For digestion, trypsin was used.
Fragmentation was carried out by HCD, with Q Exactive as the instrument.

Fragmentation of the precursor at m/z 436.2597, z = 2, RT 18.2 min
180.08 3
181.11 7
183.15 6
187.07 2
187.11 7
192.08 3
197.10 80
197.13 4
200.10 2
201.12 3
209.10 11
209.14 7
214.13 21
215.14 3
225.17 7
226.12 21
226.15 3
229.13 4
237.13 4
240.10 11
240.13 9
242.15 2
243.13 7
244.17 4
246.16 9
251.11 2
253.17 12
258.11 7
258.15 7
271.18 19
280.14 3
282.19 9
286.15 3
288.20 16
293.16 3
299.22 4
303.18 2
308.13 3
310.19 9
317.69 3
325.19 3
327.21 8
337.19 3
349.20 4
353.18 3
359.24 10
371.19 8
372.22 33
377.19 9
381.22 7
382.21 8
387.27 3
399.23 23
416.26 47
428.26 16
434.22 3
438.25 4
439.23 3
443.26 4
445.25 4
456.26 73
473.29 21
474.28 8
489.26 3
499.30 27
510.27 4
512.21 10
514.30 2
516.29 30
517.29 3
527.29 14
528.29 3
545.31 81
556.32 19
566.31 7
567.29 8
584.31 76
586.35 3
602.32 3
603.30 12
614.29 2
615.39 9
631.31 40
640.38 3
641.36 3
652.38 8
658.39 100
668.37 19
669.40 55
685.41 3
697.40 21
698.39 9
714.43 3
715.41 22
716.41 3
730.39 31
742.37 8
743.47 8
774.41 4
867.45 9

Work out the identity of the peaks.
m/z 197.10: b2-NH3
m/z 214.13: b2
m/z 215.14: int(IE-CO)
m/z 240.10: int(EQ-H2O)
m/z 242.15: int(QL)
m/z 243.13: int(IE)
m/z 258.11: int(EQ)
m/z 271.18: y2-NH3
m/z 288.20: y2
m/z 299.22: a3
m/z 310.19: b3-NH3
m/z 327.21: b3
m/z 349.20: b6(2+)
m/z 353.18: int(IEQ-H2O)
m/z 371.19: int(IEQ)
m/z 399.23: y3-NH3
m/z 416.26: y3
m/z 428.26: a4
m/z 438.25: b4-H2O
m/z 439.23: b4-NH3
m/z 456.26: b4
m/z 527.29: y4-H2O
m/z 545.31: y4
m/z 556.32: a5
m/z 566.31: b5-H2O
m/z 567.29: b5-NH3
m/z 584.31: b5
m/z 640.38: y5-H2O
m/z 641.36: y5-NH3
m/z 658.39: y5
m/z 669.40: a6
m/z 697.40: b6

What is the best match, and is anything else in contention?
GRIEQLR, probability 0.99

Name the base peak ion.
The peak at m/z 658.39 is the ion y5, which here means the last 5 residues (IEQLR), charge 1+.